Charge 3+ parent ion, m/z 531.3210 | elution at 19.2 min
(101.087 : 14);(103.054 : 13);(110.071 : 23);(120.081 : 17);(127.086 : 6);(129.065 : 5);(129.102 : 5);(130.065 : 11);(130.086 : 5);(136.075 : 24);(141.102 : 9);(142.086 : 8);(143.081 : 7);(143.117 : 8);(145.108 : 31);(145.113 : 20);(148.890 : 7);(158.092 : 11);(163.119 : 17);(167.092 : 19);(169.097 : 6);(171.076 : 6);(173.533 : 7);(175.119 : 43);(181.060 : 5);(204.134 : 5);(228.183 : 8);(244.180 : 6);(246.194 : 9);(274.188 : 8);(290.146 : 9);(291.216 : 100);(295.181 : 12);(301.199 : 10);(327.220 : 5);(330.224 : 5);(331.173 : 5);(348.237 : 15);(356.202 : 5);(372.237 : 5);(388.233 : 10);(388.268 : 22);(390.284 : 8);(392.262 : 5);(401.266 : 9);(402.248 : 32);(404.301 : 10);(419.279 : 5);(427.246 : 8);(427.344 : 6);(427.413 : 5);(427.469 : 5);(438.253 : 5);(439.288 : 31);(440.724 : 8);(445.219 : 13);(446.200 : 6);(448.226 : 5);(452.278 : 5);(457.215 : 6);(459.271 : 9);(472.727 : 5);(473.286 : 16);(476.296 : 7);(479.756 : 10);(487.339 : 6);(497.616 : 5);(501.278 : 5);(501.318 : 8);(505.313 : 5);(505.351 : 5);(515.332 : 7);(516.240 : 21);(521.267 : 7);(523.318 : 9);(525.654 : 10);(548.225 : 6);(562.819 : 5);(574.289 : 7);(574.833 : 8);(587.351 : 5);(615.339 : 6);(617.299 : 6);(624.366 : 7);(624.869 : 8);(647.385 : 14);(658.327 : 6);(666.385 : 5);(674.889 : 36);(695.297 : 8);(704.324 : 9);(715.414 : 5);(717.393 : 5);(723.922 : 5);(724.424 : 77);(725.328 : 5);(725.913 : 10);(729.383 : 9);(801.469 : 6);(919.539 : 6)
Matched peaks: 244.180: b1 | 274.188: y1-NH3 | 291.216: y1 | 327.220: b2-H2O | 401.266: y2-H2O | 402.248: y2-NH3 | 419.279: y2 | 473.286: b6^2 | 501.318: b4 | 515.332: y3-NH3 | 574.833: y7^2 | 624.366: y8^2 | 624.869: y8^2 13C | 647.385: y4 | 674.889: y9^2
Proposed peptide: (itraq4)-VTVGK(itraq4)D(cam)DIQK(itraq4)
Confidence in the match: 90%
Other candidates: none
Modified residues: an iTRAQ 4-plex tag on the N-terminus, an iTRAQ 4-plex tag on K5, carbamidomethylation on D6 and an iTRAQ 4-plex tag on K10; Explained intensity: 24%; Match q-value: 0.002; Observed mass: 1590.941 Da; Order not shown by the fragments: K5-D6, D7-I8

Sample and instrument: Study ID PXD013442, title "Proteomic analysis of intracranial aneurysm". The sample was obtained from Homo sapiens. Sample conditions: material: brain vessel tissue; groups in itraq mix: control and three intracranial aneurysm subgroups (pooled). Proteins were proteolysed with trypsin. Spectra were recorded on LTQ Orbitrap using HCD fragmentation.